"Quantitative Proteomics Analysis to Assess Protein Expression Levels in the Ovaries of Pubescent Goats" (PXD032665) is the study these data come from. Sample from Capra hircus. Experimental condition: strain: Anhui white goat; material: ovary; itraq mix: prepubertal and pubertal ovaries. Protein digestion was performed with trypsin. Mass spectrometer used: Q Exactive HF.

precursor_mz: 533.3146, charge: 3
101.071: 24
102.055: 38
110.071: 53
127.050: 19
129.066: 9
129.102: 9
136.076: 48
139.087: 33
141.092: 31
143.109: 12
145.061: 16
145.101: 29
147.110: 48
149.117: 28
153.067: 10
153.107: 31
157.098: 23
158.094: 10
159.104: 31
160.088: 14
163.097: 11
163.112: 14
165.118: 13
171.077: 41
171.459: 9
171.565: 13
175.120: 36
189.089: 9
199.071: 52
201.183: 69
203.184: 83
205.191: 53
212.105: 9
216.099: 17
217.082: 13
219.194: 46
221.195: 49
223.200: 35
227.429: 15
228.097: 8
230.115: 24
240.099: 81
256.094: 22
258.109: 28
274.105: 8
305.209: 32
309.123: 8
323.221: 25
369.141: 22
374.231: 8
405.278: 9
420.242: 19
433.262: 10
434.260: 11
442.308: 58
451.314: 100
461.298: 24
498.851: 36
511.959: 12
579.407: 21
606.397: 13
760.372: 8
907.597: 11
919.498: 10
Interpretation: (+42.01)-AGSESQLK(+304.21)K(+304.21) - 0.99
Modifications: acetylation on the N-terminus, an iTRAQ 8-plex tag on K8 and an iTRAQ 8-plex tag on K9
Precursor error: -4.8 ppm
Explained intensity: 30%
Measured neutral mass: 1596.922 Da
Matched peaks:
y1	451.31
y2^2+	442.31
y3^2+	498.85
y5^2+	606.40
b2	171.08
b3	258.11
b2-H2O	153.07
b3-H2O	240.10
b4-H2O	369.14
a3	230.12
Imm-Q	101.07
Imm-E	102.06
cleaved tag	305.21